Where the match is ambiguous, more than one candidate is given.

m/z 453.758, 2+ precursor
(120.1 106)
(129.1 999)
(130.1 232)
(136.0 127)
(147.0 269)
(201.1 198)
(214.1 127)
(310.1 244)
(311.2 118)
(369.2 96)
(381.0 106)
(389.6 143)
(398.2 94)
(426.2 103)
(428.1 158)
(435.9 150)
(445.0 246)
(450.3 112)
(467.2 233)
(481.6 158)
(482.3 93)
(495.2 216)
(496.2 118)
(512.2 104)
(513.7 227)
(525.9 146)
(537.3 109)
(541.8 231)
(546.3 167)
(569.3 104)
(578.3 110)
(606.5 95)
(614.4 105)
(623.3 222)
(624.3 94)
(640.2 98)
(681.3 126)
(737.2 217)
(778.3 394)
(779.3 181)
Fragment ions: 120.1 (imm F), 129.1 (y1-H2O), 147.0 (y1), 398.2 (b4), 445.0 (prec-H2O^2+), 467.2 (b5-H2O), 681.3 (y7), 778.3 (y8), 779.3 (y8 isotope)
Rank 1: KPATSFAGK
Chance of being right: 0.98
PTMs: none
Formula: C41H67N11O12
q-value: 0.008
Organism: Exaiptasia diaphana
Precursor neutral mass: 905.501 Da

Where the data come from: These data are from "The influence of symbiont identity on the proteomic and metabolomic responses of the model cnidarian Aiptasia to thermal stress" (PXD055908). Sample: Exaiptasia diaphana. The sample: material: host tissue fraction (symbionts removed). Peptides were generated by digestion with trypsin. Acquisition: HCD on Orbitrap Fusion Lumos. Fragment masses are of low resolution, good to about 0.5 m/z.